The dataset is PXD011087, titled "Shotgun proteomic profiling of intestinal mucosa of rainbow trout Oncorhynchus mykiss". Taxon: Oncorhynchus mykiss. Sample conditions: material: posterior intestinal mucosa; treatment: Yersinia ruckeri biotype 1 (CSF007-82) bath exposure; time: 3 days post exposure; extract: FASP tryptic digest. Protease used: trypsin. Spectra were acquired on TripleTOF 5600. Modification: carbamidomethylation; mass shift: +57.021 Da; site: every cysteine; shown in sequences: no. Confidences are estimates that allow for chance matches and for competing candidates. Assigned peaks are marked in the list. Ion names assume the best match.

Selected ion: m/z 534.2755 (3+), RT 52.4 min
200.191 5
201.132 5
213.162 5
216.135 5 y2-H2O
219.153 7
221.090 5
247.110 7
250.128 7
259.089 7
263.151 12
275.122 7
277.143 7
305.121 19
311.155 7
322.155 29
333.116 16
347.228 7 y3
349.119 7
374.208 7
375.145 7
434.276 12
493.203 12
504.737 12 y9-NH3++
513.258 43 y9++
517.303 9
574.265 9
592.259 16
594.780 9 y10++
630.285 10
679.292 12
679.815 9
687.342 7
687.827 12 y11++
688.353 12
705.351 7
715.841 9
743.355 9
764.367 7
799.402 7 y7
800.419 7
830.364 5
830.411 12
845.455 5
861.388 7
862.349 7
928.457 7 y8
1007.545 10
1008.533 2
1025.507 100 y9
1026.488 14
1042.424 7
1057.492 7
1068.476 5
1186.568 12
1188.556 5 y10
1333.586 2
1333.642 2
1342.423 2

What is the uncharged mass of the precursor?
Applying (m/z − 1.00728) × 3 yields 1599.805 Da.

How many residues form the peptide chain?
The peptide has 13 residues.

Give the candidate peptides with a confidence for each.
1. LLWYPENNHSLSK (very high, 99%)

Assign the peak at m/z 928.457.
The peak at m/z 928.457 is the ion y8, which here means the last 8 residues (ENNHSLSK), charge 1+.

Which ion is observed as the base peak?
m/z 1025.507 is labelled y9, which refers to the last 9 residues (PENNHSLSK), charge 1+.